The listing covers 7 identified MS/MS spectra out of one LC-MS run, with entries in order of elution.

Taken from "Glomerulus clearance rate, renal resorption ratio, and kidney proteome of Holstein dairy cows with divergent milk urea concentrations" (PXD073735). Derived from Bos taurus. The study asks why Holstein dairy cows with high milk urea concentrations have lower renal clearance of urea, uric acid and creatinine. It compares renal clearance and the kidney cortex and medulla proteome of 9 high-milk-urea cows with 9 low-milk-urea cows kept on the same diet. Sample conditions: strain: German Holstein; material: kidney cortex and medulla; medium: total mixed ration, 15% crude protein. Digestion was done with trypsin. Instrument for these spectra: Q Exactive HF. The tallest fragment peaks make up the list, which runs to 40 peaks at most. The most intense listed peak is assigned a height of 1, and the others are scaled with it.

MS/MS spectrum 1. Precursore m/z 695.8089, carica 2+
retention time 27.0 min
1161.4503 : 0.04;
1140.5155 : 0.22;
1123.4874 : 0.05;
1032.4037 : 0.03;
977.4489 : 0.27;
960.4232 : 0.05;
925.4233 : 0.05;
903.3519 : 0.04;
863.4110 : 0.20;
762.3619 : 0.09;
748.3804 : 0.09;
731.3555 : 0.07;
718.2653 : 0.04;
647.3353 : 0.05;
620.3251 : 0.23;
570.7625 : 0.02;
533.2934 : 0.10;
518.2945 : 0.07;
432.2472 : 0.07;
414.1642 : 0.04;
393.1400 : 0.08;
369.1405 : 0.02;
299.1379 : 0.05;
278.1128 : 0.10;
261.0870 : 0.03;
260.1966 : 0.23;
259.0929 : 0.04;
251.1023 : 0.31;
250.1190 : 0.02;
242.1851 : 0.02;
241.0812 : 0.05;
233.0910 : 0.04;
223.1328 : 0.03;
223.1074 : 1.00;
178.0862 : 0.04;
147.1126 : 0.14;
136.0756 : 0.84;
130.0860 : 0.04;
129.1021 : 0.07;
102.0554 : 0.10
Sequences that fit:
1) SYYNDQSTGDIK - very strong, 99%
Mass error: -1.1 ppm
Matched peaks: 129.1021 [y1-H2O], 130.0860 [y1-NH3], 136.0756 [Y immonium], 147.1126 [y1], 223.1074 [a2], 233.0910 [b2-H2O], 242.1851 [y2-H2O], 250.1190 [int(YN-CO)], 251.1023 [b2], 260.1966 [y2], 278.1128 [int(YN)], 393.1400 [int(YND)], 414.1642 [b3], 432.2472 [y4], 533.2934 [y5], 570.7625 [y10++], 620.3251 [y6], 731.3555 [y7-NH3], 748.3804 [y7], 863.4110 [y8], 960.4232 [y9-NH3], 977.4489 [y9], 1123.4874 [y10-NH3], 1140.5155 [y10]

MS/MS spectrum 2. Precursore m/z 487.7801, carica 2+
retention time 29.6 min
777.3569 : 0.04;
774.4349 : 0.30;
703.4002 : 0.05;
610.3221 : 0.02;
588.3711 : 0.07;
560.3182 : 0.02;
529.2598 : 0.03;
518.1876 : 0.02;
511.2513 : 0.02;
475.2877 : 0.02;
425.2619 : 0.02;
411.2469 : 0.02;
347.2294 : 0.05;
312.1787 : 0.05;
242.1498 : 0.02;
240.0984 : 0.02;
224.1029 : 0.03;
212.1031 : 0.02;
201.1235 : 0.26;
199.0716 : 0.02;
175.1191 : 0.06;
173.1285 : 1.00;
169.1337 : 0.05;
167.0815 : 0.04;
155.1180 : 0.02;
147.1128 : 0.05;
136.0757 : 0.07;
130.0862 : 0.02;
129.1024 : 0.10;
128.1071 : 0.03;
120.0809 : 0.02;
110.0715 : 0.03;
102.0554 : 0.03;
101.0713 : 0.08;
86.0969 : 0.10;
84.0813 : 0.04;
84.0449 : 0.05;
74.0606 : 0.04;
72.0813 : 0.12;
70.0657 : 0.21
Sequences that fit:
1) TVADLQTVK - very strong, 99%
Mass error: +1.3 ppm
Matched peaks: 72.0813 [V immonium], 74.0606 [a1], 84.0449 [Q-NH3 immonium], 84.0813 [K-NH3 immonium], 86.0969 [L/I immonium], 101.0713 [Q immonium], 129.1024 [y1-H2O], 130.0862 [y1-NH3], 147.1128 [y1], 173.1285 [a2], 201.1235 [b2], 242.1498 [int(LQ)], 347.2294 [y3], 475.2877 [y4], 588.3711 [y5], 610.3221 [b6-H2O], 703.4002 [y6], 774.4349 [y7]

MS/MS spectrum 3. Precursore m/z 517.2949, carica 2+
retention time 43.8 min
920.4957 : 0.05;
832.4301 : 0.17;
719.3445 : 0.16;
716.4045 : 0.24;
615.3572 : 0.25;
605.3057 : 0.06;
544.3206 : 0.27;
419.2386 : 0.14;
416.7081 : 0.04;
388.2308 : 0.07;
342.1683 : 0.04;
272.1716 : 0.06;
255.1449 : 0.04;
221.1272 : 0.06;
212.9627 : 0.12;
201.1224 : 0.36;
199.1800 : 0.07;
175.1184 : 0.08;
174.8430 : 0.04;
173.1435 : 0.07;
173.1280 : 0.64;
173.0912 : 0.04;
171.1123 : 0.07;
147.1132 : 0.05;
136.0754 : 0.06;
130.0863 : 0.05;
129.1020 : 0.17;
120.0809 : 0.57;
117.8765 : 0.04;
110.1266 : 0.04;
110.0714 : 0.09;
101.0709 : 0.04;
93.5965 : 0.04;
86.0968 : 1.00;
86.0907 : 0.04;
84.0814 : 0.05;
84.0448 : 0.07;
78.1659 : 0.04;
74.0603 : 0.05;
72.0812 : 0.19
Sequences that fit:
1) LGFTAGVVNR - very strong, 99%
Mass error: +3.5 ppm
Matched peaks: 72.0812 [V immonium], 74.0603 [T immonium], 86.0968 [L/I immonium], 120.0809 [F immonium], 171.1123 [b2], 173.0912 [int(TA)], 175.1184 [y1], 388.2308 [y3], 544.3206 [y5], 615.3572 [y6], 716.4045 [y7], 920.4957 [y9]

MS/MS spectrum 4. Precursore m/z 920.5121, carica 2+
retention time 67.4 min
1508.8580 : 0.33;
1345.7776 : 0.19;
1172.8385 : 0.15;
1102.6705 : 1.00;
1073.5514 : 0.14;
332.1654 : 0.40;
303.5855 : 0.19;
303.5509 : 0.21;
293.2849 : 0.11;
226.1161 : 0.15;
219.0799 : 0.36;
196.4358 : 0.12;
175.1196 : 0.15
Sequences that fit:
1) M[+15.9949]ALYGSVPVLLAHSPLR - strong, 90%
Mass error: +1.1 ppm
Matched peaks: 175.1196 [y1], 219.0799 [b2], 332.1654 [b3], 1102.6705 [y10], 1345.7776 [y13], 1508.8580 [y14]

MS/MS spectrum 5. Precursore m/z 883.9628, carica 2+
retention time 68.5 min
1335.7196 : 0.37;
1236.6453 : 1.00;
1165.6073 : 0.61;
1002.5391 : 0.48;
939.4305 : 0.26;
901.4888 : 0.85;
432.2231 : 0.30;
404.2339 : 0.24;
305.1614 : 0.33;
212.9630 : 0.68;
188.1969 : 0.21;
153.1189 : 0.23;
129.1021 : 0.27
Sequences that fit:
1) AGGFVVAYTPTGNPIFR - strong, 90%
Mass error: -2.3 ppm
Matched peaks: 305.1614 [y2-NH3], 404.2339 [a5], 432.2231 [b5], 901.4888 [y8], 1002.5391 [y9], 1165.6073 [y10], 1236.6453 [y11], 1335.7196 [y12]

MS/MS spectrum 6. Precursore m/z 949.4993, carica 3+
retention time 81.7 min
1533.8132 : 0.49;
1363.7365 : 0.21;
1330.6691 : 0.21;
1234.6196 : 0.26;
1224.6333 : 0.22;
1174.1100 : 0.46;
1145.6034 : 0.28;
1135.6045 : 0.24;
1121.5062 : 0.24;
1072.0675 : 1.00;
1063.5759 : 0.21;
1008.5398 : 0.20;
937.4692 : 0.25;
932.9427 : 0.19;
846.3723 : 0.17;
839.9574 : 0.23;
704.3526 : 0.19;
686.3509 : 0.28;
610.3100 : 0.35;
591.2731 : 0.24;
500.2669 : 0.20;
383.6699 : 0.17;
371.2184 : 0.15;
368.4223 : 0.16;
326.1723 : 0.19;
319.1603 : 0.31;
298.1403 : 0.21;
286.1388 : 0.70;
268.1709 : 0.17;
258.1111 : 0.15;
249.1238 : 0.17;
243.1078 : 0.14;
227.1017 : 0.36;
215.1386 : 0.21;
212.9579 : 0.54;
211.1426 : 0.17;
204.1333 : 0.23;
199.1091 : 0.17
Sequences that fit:
1) GVEITGFPEAQALGLEVFQAGTALKDGK - strong, 90%
Mass error: -3.5 ppm
Matched peaks: 204.1333 [y2], 215.1386 [int(IT)], 227.1017 [int(PE)], 286.1388 [b3], 298.1403 [int(PEA)], 319.1603 [y3], 500.2669 [b5], 686.3509 [b7-H2O], 704.3526 [b7], 1072.0675 [y21++], 1135.6045 [y11], 1145.6034 [y22++], 1174.1100 [y23++], 1224.6333 [y24++], 1533.8132 [y15]

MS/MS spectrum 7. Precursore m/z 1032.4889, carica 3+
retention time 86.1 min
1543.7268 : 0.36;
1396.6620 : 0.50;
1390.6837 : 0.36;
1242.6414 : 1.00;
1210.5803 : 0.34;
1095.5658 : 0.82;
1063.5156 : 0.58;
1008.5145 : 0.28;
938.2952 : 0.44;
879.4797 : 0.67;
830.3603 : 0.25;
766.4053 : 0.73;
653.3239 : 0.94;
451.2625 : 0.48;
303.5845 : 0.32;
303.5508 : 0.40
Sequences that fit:
1) IDQLHQEQAFADFYM[+15.9949]FSELLSDYIR - strong, 90%
Mass error: +2.1 ppm
Matched peaks: 451.2625 [y3], 653.3239 [y5], 766.4053 [y6], 879.4797 [y7], 1063.5156 [b9], 1095.5658 [y9], 1210.5803 [b10], 1242.6414 [y10], 1396.6620 [b12], 1543.7268 [b13]